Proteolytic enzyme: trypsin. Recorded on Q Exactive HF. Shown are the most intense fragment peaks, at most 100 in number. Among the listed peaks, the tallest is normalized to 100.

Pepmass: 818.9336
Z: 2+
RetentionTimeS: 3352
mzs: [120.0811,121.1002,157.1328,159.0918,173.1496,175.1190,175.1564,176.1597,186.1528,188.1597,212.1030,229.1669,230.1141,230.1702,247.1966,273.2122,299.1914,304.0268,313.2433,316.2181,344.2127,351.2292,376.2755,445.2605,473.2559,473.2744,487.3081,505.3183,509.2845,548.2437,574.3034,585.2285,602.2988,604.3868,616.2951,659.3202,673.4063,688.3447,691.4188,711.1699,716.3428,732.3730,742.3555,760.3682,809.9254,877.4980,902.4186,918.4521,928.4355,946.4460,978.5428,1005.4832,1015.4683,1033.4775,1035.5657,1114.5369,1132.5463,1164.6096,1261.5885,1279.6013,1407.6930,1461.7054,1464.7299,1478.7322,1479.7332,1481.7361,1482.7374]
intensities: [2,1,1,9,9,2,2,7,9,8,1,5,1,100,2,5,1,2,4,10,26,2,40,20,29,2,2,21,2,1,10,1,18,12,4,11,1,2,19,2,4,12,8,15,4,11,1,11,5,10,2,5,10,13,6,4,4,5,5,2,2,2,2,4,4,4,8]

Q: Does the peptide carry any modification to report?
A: Yes, as follows: a TMT 6/10/11-plex tag on the N-terminus and a TMT 6/10/11-plex tag on K10.

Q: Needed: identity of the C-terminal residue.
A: K, lysine.

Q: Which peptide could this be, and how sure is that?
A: [TMT6plex]-NEEGTWSVEK[TMT6plex] (99%)

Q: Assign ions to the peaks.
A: 159.0918 = W immonium, 230.1702 = whole tag, 316.2181 = a1, 344.2127 = b1, 376.2755 = y1, 445.2605 = a2, 473.2559 = b2, 487.3081 = y2-H2O, 505.3183 = y2, 509.2845 = y7-H2O++, 574.3034 = a3, 602.2988 = b3, 604.3868 = y3, 659.3202 = b4, 673.4063 = y4-H2O, 691.4188 = y4, 732.3730 = a5, 742.3555 = b5-H2O, 760.3682 = b5, 809.9254 = prec-H2O++, 877.4980 = y5, 918.4521 = a6, 928.4355 = b6-H2O, 946.4460 = b6, 978.5428 = y6, 1005.4832 = a7, 1015.4683 = b7-H2O, 1033.4775 = b7, 1035.5657 = y7, 1114.5369 = b8-H2O, 1132.5463 = b8, 1164.6096 = y8, 1261.5885 = b9

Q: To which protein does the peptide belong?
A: Selenium-binding protein 2 (Selenbp2, Q63836), residues 280 to 289.

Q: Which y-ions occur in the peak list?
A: y1, y2, y3, y4, y5, y6, y7 and y8.

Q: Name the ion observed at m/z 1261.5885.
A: What appears at m/z 1261.5885 is b9, namely the first 9 residues (NEEGTWSVE), charge 1+.

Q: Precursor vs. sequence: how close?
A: The calculated m/z is 818.9328, so the error is +1.0 ppm.